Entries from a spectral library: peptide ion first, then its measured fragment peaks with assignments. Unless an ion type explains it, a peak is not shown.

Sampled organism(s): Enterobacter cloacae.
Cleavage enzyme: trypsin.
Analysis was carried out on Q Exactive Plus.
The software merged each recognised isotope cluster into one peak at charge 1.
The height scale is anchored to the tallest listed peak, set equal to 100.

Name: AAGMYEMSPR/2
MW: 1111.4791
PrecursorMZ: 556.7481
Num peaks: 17
84.045 32 Imm-E-H2O
102.056 9 Imm-E
104.054 18 Imm-M
115.087 37 a2
136.076 37 Imm-Y
143.082 33 b2
158.093 8 y1-NH3
175.120 28 y1
200.104 47 b3
255.146 35 y2-NH3
272.173 12 y2
359.206 15 y3
490.247 37 y4
619.290 52 y5
782.353 100 y6
913.398 9 y7
970.415 58 y8
Conf.: 99%

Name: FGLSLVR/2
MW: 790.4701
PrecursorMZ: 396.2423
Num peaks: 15
72.082 2 Imm-V
86.097 72 Imm-L/I
120.081 100 Imm-F
158.093 2 y1-NH3
173.129 3 internal-LS-CO
175.119 14 y1
177.103 10 a2
201.124 3 internal-LS
205.098 15 b2
257.161 3 y2-NH3
274.187 4 y2
387.272 7 y3
474.304 42 y4
587.388 23 y5
644.410 57 y6
Conf.: 99%